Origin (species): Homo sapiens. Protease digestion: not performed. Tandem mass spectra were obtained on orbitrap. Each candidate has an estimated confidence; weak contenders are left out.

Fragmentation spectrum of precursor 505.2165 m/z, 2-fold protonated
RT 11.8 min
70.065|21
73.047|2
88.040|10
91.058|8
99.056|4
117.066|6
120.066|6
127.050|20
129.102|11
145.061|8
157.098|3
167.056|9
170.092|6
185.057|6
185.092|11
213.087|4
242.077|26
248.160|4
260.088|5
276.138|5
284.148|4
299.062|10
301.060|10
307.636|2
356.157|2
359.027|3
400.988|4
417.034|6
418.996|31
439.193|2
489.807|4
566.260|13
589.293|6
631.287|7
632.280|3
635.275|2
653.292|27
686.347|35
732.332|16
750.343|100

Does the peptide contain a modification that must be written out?
Yes, the peptide bears oxidation on M8.

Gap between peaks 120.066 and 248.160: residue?
The peaks are 128.094 apart, matching lysine (K) with residue mass 128.095.

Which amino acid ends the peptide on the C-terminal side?
Residue: threonine (T).

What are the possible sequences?
GSDPSGNM[Oxidation]KT (high)

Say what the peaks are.
ion	m/z
y1	120.066
y2	248.160
y5	566.260
y6	653.292
y7	750.343
b2	145.061
b3	260.088
y6-CH4SO	589.293
y7-CH4SO	686.347
y7-H2O	732.332
b2-H2O	127.050
b3-H2O	242.077
a2	117.066
PS-CO internal	157.098
PS internal	185.092
DP internal	213.087
M[Oxidation]K internal	276.138
PSGN internal	356.157
PSGNM[Oxidation]K internal	631.287
imm. P	70.065
imm. D	88.040

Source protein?
RNA-binding E3 ubiquitin-protein ligase MEX3C (MEX3C, Q5U5Q3), residues 523 to 532.

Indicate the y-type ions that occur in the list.
y1, y2, y5, y6 and y7.

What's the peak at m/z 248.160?
The ion y2 accounts for m/z 248.160: the last 2 residues (KT), charge 1+.

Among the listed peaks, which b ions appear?
b2 and b3.